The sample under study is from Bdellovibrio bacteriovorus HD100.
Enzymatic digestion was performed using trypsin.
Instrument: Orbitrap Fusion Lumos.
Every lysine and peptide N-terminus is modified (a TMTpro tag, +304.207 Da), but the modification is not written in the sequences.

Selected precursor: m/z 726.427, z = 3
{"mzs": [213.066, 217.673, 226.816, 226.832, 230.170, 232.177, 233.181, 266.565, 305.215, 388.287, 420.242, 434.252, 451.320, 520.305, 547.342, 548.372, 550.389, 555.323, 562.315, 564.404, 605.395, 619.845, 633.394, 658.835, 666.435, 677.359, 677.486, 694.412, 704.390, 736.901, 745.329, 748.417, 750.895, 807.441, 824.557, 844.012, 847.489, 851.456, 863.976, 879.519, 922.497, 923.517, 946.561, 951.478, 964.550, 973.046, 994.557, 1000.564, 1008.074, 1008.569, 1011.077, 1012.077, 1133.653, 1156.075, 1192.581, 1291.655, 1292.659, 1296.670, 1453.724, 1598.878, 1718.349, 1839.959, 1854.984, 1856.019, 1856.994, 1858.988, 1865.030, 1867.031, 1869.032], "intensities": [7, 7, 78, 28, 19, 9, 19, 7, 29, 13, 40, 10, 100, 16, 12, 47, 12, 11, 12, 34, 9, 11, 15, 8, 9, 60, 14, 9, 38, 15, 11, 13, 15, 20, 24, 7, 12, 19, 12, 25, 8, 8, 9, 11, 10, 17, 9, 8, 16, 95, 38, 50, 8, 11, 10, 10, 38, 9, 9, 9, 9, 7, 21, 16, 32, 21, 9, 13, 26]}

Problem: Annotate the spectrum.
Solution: 305.215 whole tag, 420.242 b1, 451.320 y1, 520.305 a3, 555.323 b5++, 564.404 y2, 619.845 b6++, 677.359 b7++, 677.486 y3, 748.417 internal GEKE, 750.895 b8++, 807.441 b9++, 824.557 y4, 863.976 b10++, 879.519 y10++

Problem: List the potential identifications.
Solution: DAGEKEDFLLK, almost certain

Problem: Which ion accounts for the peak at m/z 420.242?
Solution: The ion at m/z 420.242 is b1, corresponding to the first residue (D), charge 1+.

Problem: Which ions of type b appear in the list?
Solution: b1, b5, b6, b7, b8, b9 and b10.

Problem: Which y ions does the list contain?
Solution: y1, y2, y3, y4 and y10.